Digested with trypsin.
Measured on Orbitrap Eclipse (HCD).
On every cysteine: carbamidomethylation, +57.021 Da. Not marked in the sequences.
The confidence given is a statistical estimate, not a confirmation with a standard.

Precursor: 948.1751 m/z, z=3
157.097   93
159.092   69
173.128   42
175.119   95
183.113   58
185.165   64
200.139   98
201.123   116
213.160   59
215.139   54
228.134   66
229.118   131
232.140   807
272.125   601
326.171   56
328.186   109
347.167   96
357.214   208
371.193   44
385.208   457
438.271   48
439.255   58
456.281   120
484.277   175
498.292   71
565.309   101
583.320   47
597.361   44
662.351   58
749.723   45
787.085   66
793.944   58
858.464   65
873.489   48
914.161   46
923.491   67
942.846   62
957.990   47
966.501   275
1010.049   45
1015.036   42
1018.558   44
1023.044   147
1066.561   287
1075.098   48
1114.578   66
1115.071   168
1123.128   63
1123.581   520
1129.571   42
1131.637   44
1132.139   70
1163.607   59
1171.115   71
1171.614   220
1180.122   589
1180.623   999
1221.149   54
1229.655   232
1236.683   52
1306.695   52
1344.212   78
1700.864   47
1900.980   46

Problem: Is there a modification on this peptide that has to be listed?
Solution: Yes. Reportable: deamidation on N24.

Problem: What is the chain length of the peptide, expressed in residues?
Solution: The peptide is 26 residues long.

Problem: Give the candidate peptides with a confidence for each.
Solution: GVDLVLNSLSEEKLQASIRCLGLN(+0.98)GR
Confidence: very strong
Close rivals: -

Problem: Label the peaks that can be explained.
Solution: y1 +R = 175.12, y2 +G = 232.14, y3 +N(+0.98) = 347.17, y14^2+ = 793.94, y15^2+ +E = 858.46, y17^2+ +SE = 966.50, y18^2+ +L = 1023.04, y19^2+ +S = 1066.56, y20^2+ +N = 1123.58, y21^2+ +L = 1180.12, y22^2+ +V = 1229.66, b2 +GV = 157.10, b3 +D = 272.13, b4 +L = 385.21, b5 +V = 484.28, b6 +L = 597.36, y10-17 = 1129.57, y17-17^2+ = 957.99, y20-18^2+ = 1114.58, y20-17^2+ = 1115.07, y21-18^2+ = 1171.12, y21-17^2+ = 1171.61, y22-17^2+ = 1221.15, b19-17^2+ = 1018.56, a4 = 357.21, a5 = 456.28, int SL-28 = 173.13, int SL-18 = 183.11, int LV-28 = 185.17, int LN-28 = 200.14, int SL = 201.12, int LV = 213.16, int LN = 228.13, int DL = 229.12, int VDL = 328.19, y21^2+ M+1 = 1180.62

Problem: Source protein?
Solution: Fatty acid synthase (FASN1, B7Z001), residues 1769 to 1794.

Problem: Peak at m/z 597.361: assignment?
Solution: The ion b6 accounts for m/z 597.361: the first 6 residues (GVDLVL), charge 1+.

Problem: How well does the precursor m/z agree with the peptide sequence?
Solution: The m/z should be 948.1746 in theory, so the error is +0.6 ppm.

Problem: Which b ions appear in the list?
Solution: b2, b3, b4, b5 and b6.